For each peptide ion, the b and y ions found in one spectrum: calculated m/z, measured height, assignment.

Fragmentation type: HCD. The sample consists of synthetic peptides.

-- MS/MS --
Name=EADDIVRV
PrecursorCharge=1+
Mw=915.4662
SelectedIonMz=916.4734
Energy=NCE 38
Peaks
201.087=18 b2
274.187=24 y2
316.114=13 b3
373.256=16 y3
431.141=100 b4
486.340=88 y4
544.225=25 b5
601.367=55 y5
787.431=16 y7
799.394=45 b7

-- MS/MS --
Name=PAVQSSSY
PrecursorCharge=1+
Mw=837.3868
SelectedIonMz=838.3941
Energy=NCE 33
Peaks
169.097=100 b2
182.081=7 y1
268.166=89 b3
269.113=16 y2
356.145=5 y3
396.224=70 b4
443.177=7 y4
483.256=27 b5
570.288=9 b6
571.236=18 y5
657.320=4 b7
670.304=6 y6

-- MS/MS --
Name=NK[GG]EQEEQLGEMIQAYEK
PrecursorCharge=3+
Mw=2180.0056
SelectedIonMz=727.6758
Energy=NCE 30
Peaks
147.113=14 y1
276.155=12 y2
357.188=24 b2
372.170=3 b5++
436.691=11 b6++
439.219=21 y3
441.723=3 y7++
486.231=14 b3
500.720=10 b7++
510.256=37 y4
534.755=4 y9++
557.262=6 b8++
585.773=5 b9++
591.297=2 y10++
614.289=11 b4
638.314=44 y5
650.294=9 b10++
715.814=2 b11++
743.332=24 b5
751.398=49 y6
872.374=24 b6
882.439=40 y7
1000.433=37 b7
1011.482=22 y8
1068.503=100 y9
1113.517=5 b8
1170.539=3 b9
1181.587=20 y10
1299.581=5 b10

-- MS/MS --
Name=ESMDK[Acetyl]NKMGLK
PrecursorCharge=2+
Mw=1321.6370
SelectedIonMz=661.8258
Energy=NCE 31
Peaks
147.113=100 y1
217.082=28 b2
260.197=19 y2
317.218=70 y3
430.755=57 y7++
448.259=66 y4
463.149=3 b4
488.268=48 y8++
553.788=99 y9++
576.354=28 y5
597.305=85 y10++
690.397=80 y6
860.502=63 y7
875.393=3 b7
975.529=99 y8
1006.433=11 b8
1063.455=14 b9
1106.570=38 y9
1176.539=16 b10
1193.602=9 y10

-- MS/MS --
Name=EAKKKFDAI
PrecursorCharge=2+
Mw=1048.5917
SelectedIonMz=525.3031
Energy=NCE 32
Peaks
132.102=43 y1
201.087=9 b2
203.139=43 y2
318.166=6 y3
329.182=2 b3
424.237=21 b7++
425.263=43 y7++
457.277=6 b4
459.756=100 b8++
460.782=57 y8++
465.234=6 y4
585.372=6 b5
593.329=38 y5
721.424=60 y6
732.440=9 b6
847.467=13 b7
849.519=26 y7
918.504=19 b8

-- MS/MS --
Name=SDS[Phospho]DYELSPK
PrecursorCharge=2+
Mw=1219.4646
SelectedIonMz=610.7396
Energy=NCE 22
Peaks
147.113=8 y1
203.066=49 b2
244.166=66 y2
331.198=100 y3
370.065=8 b3
444.282=37 y4
485.092=11 b4
567.224=11 y9++
573.324=42 y5
648.155=6 b5
736.388=32 y6
777.197=14 b6
851.415=22 y7
890.282=15 b7
977.314=10 b8
1018.413=58 y8

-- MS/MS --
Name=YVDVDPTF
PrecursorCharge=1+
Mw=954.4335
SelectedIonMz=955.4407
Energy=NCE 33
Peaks
166.086=6 y1
263.139=45 b2
267.134=39 y2
364.187=100 y3
378.166=87 b3
477.234=5 b4
479.214=19 y4
592.261=14 b5
790.362=2 b7

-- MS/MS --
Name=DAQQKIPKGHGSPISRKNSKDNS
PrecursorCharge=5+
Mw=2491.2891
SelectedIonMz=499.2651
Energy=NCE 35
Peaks
106.050=27 y1
187.071=33 b2
220.093=8 y2
286.145=8 b5++
315.130=13 b3
335.120=2 y3
342.687=1 b6++
368.537=17 b10+++
387.544=15 b11+++
415.890=69 y11+++
416.555=47 b12+++
443.188=19 b4
444.900=4 y12+++
448.905=2 b13+++
455.261=6 b8++
463.908=2 y13+++
474.746=2 y8++
483.772=2 b9++
509.594=4 y14+++
518.263=31 y9++
528.601=6 y15+++
552.301=10 b10++
571.299=34 y16+++
574.805=27 y10++
580.812=9 b11++
603.650=80 y17+++
610.343=3 b17+++
623.331=100 y11++
624.328=38 b12++
641.345=6 y18+++
648.357=3 b18+++
666.847=6 y12++
684.367=16 b6
695.358=15 y13++
763.887=3 y14++
792.398=13 y15++
1035.518=2 y9

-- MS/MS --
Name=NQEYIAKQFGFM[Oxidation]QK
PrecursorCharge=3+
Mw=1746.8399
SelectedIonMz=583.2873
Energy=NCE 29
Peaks
147.113=13 y1
243.109=67 b2
275.171=11 y2
313.652=6 y5++
372.151=27 b3
387.186=8 y6++
422.207=15 y3
451.215=2 y7++
515.263=28 y8++
535.215=9 b4
550.781=72 y9++
569.275=14 y4
607.324=59 y10++
626.297=73 y5
688.855=100 y11++
719.336=3 b6
773.365=63 y6
817.406=8 y13++
901.424=32 y7
1029.519=10 y8
1100.556=18 y9